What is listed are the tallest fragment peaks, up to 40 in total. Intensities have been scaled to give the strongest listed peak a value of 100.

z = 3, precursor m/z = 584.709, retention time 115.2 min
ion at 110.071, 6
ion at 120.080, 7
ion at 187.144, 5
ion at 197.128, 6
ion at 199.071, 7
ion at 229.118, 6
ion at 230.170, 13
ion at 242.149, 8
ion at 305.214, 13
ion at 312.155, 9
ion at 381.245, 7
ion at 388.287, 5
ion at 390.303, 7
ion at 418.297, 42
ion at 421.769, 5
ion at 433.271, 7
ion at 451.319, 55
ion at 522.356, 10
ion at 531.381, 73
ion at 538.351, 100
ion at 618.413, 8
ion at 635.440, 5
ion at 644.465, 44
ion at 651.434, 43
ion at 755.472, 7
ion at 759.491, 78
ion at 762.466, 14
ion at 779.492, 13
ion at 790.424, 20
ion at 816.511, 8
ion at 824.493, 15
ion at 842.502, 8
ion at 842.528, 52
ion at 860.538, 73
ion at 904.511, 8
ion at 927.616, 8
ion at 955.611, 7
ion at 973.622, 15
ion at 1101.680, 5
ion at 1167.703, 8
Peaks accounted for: internal LD = 229.118 | internal LQ = 242.149 | intact tag = 305.214 | y4-H2O^2 = 381.245 | a1 = 390.303 | b1 = 418.297 | y1 = 451.319 | b2 = 531.381 | y2 = 538.351 | b3 = 644.465 | y3 = 651.434 | b4 = 759.491 | y4-NH3 = 762.466 | y4 = 779.492 | b5-H2O = 842.528 | b5 = 860.538 | b6-H2O = 955.611 | b6 = 973.622 | b7 = 1101.680
Candidate: (tmtpro)-LLLDTLQLSK(tmtpro), confident
Modified residues: a TMTpro tag on the N-terminus and a TMTpro tag on K10 | Molecular formula: C68[13C]14H144N14[15N]4O22 | Explained intensity: 79% | Cleavages seen: 9 of 9 | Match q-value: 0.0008 | Measured neutral mass: 1751.105 Da | Order taken from the database: none

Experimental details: The sample derives from Mus musculus. The digest was prepared with trypsin. For these measurements the instrument was Orbitrap Fusion Lumos.